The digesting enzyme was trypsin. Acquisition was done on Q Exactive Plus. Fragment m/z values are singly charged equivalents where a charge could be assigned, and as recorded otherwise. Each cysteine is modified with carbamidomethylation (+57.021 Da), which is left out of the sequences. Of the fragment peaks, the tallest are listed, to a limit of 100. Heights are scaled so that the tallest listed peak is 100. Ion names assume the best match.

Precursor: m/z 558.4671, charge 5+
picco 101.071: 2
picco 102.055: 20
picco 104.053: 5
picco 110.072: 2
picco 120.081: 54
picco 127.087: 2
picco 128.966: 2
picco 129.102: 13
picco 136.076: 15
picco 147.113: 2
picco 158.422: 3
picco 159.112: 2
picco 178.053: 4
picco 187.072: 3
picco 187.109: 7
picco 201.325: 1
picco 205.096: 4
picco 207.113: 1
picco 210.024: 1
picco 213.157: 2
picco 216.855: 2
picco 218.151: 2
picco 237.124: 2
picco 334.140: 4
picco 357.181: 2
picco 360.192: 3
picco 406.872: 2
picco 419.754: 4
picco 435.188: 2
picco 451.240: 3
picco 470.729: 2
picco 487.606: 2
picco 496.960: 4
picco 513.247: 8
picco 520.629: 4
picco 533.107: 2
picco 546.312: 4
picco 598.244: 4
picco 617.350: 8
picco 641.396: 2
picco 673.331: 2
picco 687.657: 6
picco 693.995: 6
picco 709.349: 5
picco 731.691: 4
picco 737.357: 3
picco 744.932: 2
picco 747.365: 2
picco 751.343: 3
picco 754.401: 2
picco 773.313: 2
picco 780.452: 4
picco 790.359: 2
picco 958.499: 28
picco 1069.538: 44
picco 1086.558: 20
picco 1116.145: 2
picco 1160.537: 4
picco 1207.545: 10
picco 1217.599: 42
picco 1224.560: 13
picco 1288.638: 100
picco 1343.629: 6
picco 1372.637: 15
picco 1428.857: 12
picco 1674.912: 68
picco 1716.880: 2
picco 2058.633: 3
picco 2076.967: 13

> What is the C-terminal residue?
Lysine, K.

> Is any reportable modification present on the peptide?
No modifications to list.

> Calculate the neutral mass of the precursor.
First m/z − 1.00728, then × 5: 2787.299 Da.

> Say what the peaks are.
147.113 is y1, 546.312 is y4, 617.350 is y5, 754.401 is y6, 451.240 is y7^2+, 958.499 is y8, 1086.558 is y9, 1217.599 is y10, 1288.638 is y11, 709.349 is y12^2+, 205.096 is b2, 334.140 is b3, 435.188 is b4, 598.244 is b5, 1224.560 is b10, 129.102 is y1-H2O, 1069.538 is y9-NH3, 1207.545 is b10-NH3, 187.072 is int(GE), 101.071 is Q immonium, 102.055 is E immonium, 104.053 is M immonium, 110.072 is H immonium, 120.081 is F immonium, 136.076 is Y immonium

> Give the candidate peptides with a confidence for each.
FGETYINRENFEAMQGFHAGWRK 99%

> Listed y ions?
y1, y4, y5, y6, y7, y8, y9, y10, y11 and y12.